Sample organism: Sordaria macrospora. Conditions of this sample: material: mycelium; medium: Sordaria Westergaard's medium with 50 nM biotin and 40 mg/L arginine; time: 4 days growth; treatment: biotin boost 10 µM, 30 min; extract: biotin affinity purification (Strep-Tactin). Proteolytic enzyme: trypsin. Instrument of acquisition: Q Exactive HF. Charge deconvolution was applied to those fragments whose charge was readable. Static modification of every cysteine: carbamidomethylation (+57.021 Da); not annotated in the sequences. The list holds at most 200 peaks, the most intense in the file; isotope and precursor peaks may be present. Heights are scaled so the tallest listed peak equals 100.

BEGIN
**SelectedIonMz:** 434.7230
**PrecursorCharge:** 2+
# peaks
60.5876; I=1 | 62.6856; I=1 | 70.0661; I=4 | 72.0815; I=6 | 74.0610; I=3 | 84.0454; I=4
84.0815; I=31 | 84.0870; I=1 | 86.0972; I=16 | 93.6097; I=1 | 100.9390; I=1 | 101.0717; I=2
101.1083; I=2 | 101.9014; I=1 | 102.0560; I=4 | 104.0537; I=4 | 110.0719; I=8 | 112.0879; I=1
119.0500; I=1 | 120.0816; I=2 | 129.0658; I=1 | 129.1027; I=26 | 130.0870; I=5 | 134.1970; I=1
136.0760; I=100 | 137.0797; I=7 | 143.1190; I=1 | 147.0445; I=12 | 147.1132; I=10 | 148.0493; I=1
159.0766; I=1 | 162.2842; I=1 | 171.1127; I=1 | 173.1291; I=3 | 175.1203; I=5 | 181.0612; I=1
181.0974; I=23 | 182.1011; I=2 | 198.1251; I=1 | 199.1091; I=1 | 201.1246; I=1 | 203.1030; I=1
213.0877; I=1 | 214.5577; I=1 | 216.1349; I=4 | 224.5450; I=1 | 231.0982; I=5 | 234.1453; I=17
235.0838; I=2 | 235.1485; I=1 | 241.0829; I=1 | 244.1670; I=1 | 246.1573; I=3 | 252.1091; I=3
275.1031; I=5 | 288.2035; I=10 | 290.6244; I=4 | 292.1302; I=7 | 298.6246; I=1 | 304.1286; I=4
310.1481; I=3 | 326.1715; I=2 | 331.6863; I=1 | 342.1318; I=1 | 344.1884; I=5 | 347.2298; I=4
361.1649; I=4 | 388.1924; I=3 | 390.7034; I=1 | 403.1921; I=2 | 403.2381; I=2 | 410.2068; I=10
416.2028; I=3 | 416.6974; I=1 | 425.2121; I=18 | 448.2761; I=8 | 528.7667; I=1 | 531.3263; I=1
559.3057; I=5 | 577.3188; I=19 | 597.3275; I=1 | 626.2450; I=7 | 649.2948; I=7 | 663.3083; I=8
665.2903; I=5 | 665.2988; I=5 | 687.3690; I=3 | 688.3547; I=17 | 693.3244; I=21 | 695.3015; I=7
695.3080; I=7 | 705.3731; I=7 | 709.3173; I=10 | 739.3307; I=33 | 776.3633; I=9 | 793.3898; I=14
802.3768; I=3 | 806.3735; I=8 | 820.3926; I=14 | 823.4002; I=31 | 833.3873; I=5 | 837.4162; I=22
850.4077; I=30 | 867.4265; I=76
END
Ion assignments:
74.06  T immonium
84.05  E-18 immonium
84.08  K-17 immonium
86.10  L/I immonium
101.07  Q immonium
101.11  K immonium
102.06  E immonium
129.10  y1-18
130.09  y1-17
136.08  Y immonium
137.08  Y immonium+i
147.11  y1
216.13  y2-18
234.15  y2
235.15  y2+i
275.10  b2-17
292.13  b2
344.19  y6-18(2+)
347.23  y3
448.28  y4
559.31  y5-18
577.32  y5
687.37  y6-18
688.35  y6-17
705.37  y6
Assignment: YQETLSK
Certainty: 99%
PTMs: none
Formula: C38H61N9O14
Mass error: -2.7 ppm
Explained intensity: 39%
Backbone bonds with an ion: 6 of 6
Source protein: Adenylosuccinate lyase (SMACR_05360, A0A8S8ZNG2)
Location: 451-457
Organism: Sordaria macrospora
Neutral mass: 867.431 Da
Residues the ladder does not order: none